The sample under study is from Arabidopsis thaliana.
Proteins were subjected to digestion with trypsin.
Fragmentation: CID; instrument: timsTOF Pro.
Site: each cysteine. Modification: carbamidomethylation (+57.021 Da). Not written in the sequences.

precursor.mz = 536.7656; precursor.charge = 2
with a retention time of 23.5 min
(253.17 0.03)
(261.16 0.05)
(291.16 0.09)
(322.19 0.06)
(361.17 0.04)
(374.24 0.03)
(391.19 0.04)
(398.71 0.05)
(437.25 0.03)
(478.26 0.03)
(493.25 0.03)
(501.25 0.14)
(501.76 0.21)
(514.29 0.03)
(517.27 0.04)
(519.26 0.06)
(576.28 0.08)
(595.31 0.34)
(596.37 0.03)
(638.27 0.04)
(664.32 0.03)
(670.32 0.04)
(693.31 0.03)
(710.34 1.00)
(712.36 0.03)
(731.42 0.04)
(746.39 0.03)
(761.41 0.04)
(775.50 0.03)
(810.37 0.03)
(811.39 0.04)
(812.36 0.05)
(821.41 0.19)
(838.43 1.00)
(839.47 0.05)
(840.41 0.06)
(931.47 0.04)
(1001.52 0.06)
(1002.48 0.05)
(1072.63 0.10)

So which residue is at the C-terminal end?
Residue: arginine (R).

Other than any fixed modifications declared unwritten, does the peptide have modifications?
No modification to report.

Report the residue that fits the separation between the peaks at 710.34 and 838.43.
The spacing of 128.09 matches lysine (K), whose residue mass is 128.09.

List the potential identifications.
1. AYKDCLFR: firm, 99%

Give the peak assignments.
322.19 (y2) | 595.31 (y4) | 710.34 (y5) | 838.43 (y6) | 501.25 (y7^2+) | 638.27 (b5) | 693.31 (y5-17) | 821.41 (y6-17)